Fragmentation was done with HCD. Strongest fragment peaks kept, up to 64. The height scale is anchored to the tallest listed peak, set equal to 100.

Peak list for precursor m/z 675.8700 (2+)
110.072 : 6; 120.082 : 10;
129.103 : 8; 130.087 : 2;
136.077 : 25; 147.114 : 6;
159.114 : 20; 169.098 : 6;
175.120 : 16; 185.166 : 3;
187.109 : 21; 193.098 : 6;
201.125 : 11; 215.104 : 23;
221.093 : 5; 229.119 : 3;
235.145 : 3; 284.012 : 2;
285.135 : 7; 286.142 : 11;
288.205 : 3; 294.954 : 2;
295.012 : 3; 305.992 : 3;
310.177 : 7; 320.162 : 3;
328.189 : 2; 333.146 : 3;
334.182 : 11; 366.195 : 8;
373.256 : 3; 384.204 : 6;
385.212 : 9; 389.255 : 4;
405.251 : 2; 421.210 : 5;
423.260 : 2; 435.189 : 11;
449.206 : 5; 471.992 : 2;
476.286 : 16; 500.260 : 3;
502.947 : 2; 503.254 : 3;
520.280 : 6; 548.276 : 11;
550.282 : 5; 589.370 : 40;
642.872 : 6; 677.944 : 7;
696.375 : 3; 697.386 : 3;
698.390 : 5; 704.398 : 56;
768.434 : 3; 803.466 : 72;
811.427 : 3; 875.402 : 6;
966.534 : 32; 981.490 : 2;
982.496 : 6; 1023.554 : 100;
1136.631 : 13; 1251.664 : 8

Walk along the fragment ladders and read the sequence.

Precursor m/z 675.8700, charge 2+, neutral mass 1349.725 Da.

y ladder, starting at 19.018 for water plus a proton, read from the C-terminus:
y1 175.120: +156.102 = R
y2 288.205: +113.085 = L/I
y3 389.255: +101.050 = T
y4 476.286: +87.031 = S
y5 589.370: +113.084 = L/I
y6 704.398: +115.028 = D
y7 803.466: +99.068 = V
y8 966.534: +163.068 = Y
y9 1023.554: +57.020 = G
y10 1136.631: +113.077 = L/I
y11 1251.664: +115.033 = D
Delta (MH+ - last y): 99.07 = V

Starting from a proton (1.007), the b series reads from the N-terminus:
b2 215.104: +214.097 = maybe D + V; order not shown
b3 328.189: +113.085 = L/I
b4 385.212: +57.023 = G
b5 548.276: +163.064 = Y

Peptide: VDIGYVDLSTIR | calculated mass: 1349.719 Da. The masses do not tell L from I, so that choice is not read from the ladders.

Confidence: 0.99
Assigned peaks: [(175.120, "y1 +R"), (288.205, "y2 +I"), (389.255, "y3 +T"), (476.286, "y4 +S"), (589.370, "y5 +L"), (704.398, "y6 +D"), (803.466, "y7 +V"), (966.534, "y8 +Y"), (1023.554, "y9 +G"), (1136.631, "y10 +I"), (1251.664, "y11 +D"), (215.104, "b2 +VD"), (328.189, "b3 +I"), (385.212, "b4 +G"), (548.276, "b5 +Y"), (310.177, "b3-H2O"), (187.109, "a2"), (520.280, "a5"), (193.098, "internal-GY-CO"), (201.125, "internal-LS"), (221.093, "internal-GY"), (229.119, "internal-DI"), (286.142, "internal-DIG"), (320.162, "internal-GYV"), (435.189, "internal-GYVD"), (449.206, "internal-DIGY"), (136.077, "Y immonium")]